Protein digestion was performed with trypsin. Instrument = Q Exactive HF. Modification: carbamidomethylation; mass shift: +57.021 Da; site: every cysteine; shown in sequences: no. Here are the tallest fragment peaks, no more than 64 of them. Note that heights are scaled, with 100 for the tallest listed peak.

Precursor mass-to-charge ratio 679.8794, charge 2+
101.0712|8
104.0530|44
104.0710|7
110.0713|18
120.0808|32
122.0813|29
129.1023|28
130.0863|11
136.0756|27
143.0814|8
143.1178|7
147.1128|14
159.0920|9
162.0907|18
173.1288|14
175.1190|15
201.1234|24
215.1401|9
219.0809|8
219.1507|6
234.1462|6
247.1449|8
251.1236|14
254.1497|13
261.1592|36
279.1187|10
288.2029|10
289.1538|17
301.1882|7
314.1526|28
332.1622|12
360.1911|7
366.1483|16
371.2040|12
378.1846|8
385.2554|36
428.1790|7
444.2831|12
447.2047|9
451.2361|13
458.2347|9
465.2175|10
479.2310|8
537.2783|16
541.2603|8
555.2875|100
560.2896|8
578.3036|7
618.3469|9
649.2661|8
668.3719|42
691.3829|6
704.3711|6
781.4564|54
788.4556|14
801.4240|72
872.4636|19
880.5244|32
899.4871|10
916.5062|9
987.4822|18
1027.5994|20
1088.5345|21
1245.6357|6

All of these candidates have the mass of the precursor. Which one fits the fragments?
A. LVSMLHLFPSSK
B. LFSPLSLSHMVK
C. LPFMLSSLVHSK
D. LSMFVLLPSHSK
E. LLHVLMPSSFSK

Choose D, LSMFVLLPSHSK. Matched b and y ions by option: 2 for A, 3 for B, 3 for C, 14 for D and 3 for E.

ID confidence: 99%
Explained peaks: Imm-M 104.0530; Imm-H 110.0713; Imm-F 120.0808; y1-H2O 129.1023; y1-NH3 130.0863; y1 147.1128; a2 173.1288; b2 201.1234; internal SM 219.0809; internal FV-CO 219.1507; y2 234.1462; internal FV 247.1449; b3-H2O 314.1526; b3 332.1622; internal SMF 366.1483; y3 371.2040; internal MFV 378.1846; a4 451.2361; y4 458.2347; internal SMFV 465.2175; b4 479.2310; y5-H2O 537.2783; y5 555.2875; b5-H2O 560.2896; b5 578.3036; y6 668.3719; b6 691.3829; y7 781.4564; y8 880.5244; y9 1027.5994